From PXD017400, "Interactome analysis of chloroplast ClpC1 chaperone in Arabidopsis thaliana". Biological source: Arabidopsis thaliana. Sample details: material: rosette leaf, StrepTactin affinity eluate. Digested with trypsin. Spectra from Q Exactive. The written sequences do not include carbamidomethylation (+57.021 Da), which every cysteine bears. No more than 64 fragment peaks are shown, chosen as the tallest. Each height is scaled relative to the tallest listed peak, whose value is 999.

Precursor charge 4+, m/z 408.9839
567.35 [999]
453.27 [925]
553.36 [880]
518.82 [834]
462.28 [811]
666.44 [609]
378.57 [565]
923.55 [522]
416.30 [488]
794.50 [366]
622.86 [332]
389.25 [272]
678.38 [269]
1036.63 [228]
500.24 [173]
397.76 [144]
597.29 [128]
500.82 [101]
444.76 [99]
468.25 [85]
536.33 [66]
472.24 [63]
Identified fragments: 567.35 -> y9++, 453.27 -> y7-H2O++, 553.36 -> y4, 518.82 -> y8++, 462.28 -> y7++, 666.44 -> y5, 378.57 -> y9+++, 923.55 -> y7, 416.30 -> y3, 794.50 -> y6, 622.86 -> y10-H2O++, 389.25 -> y6-NH3++, 1036.63 -> y8, 397.76 -> y6++, 597.29 -> b6, 468.25 -> internal-PLEQ, 536.33 -> y4-NH3
ID: AGLEEPLEQIHKIR (confidence 0.99)
Mods: none; Monoisotopic mass: 1631.8995 Da; Error: +4.3 ppm; Cleavages seen: 7 of 13; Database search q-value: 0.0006